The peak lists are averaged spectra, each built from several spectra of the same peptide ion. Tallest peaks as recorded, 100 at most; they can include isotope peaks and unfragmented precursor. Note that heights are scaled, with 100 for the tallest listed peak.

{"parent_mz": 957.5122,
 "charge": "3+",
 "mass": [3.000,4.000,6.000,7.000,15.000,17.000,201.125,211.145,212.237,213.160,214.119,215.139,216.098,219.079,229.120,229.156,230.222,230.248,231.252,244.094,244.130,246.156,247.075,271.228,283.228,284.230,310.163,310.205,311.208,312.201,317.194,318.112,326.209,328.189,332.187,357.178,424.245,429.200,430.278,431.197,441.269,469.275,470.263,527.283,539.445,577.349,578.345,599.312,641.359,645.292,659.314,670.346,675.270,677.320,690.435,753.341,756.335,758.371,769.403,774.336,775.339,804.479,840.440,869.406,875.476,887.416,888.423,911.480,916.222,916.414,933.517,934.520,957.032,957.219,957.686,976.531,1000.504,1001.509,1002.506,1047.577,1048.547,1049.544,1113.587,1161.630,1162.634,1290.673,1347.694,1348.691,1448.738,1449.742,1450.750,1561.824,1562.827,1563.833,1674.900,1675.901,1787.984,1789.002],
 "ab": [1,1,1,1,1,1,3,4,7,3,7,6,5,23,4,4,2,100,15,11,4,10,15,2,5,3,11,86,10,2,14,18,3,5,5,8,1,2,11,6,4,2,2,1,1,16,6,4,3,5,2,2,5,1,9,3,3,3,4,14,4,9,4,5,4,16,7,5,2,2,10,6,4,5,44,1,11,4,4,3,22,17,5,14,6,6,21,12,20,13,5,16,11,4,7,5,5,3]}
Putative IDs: {"LK(+68.03)DMALEDVLIITGELDENLFLAAR": 0.99}
PTMs: crotonylation on K2
Calculated mass: 2869.5147 Da
Cleavages seen: 15 of 24
What each peak is: 201.125 int(LD-CO), 213.160 int(VL), 215.139 int(IT), 216.098 int(EN-CO), 219.079 int(DM-CO), 229.120 int(LD), 244.094 int(EN), 246.156 y2, 247.075 int(DM), 317.194 y3, 318.112 int(DMA), 328.189 int(DVL), 357.178 int(ENL), 429.200 int(ALED), 430.278 y4, 431.197 int(DMAL), 441.269 int(DVLI), 577.349 y5, 578.345 y5 iso1, 690.435 y6, 804.479 y7, 933.517 y8, 934.520 y8 iso1, 1048.547 y9, 1049.544 y9 iso1, 1161.630 y10, 1162.634 y10 iso1, 1290.673 y11, 1347.694 y12, 1348.691 y12 iso1, 1448.738 y13, 1449.742 y13 iso1, 1450.750 y13 iso2, 1561.824 y14, 1562.827 y14 iso1, 1563.833 y14 iso2, 1674.900 y15, 1675.901 y15 iso1, 1787.984 y16, 1789.002 y16 iso1

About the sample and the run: Organism of origin: Escherichia coli. The experiment used HCD for fragmentation.